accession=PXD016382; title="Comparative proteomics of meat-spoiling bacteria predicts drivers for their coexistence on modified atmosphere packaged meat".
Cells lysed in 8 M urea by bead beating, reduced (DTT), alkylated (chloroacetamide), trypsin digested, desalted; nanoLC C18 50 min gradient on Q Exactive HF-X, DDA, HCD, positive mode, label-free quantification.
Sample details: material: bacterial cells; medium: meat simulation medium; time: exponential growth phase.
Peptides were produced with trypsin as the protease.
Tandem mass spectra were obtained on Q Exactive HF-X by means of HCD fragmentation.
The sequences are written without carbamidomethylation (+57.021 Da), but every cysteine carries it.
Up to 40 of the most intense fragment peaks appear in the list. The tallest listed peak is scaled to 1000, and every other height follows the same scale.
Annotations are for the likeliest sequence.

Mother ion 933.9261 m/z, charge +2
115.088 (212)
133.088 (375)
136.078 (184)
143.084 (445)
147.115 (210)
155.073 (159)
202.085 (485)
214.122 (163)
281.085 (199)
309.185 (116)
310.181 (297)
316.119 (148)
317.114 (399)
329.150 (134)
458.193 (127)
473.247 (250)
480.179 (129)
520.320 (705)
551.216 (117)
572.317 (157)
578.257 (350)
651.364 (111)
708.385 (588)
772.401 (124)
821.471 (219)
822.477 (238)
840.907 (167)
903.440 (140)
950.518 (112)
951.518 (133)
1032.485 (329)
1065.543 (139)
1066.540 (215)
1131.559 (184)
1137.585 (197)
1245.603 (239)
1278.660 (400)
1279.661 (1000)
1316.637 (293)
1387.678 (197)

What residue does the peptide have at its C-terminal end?
It is lysine (K).

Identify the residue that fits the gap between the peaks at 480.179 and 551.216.
The residue mass of alanine (A) is 71.037, which matches the gap of 71.037.

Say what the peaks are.
136.078: immonium Y
147.115: y(1)+
202.085: b(2)+
310.181: y(2)+
317.114: b(3)+
473.247: y(3)+
480.179: b(4)+
551.216: b(5)+
572.317: y(4)+
772.401: y(6)+
903.440: y(7)+
1032.485: y(8)+
1131.559: y(9)+
1245.603: y(10)+
1316.637: y(11)+
1387.678: y(12)+

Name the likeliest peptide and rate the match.
NSDYAANVEMAEVYYK
Certainty: 99%

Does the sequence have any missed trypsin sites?
It has none.

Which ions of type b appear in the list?
b2, b3, b4 and b5.